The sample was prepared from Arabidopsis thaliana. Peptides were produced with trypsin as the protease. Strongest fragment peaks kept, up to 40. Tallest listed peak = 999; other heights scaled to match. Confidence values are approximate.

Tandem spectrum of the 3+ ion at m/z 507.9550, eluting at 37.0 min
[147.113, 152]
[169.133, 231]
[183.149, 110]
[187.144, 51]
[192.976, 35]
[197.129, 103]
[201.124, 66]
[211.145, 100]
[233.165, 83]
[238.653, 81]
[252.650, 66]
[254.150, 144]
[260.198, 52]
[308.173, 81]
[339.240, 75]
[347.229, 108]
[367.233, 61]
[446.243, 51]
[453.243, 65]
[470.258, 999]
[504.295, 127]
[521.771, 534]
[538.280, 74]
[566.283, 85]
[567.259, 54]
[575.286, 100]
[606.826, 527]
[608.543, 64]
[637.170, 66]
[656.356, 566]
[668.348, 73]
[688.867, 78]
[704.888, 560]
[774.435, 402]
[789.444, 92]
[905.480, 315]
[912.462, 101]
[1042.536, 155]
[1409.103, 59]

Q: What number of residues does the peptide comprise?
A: 14 residues long.

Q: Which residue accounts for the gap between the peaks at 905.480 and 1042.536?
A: The peaks are 137.056 apart, matching histidine (H) with residue mass 137.059.

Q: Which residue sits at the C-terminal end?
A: Lysine, written K.

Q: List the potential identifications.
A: LPVGIHMGQIESIK (99%)

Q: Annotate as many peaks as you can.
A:
- y1, 147.11
- y2, 260.20
- y3, 347.23
- y7, 774.44
- y8, 905.48
- y8++, 453.24
- y9, 1042.54
- y9++, 521.77
- y11++, 606.83
- y12++, 656.36
- y13++, 704.89
- y13+++, 470.26
- b2, 211.15
- b4, 367.23
- a2, 183.15
- a4, 339.24
- internal-PV-CO, 169.13
- internal-PV, 197.13
- internal-SI, 201.12
- internal-PVG, 254.15
- internal-GIH, 308.17
- internal-PVGIH, 504.30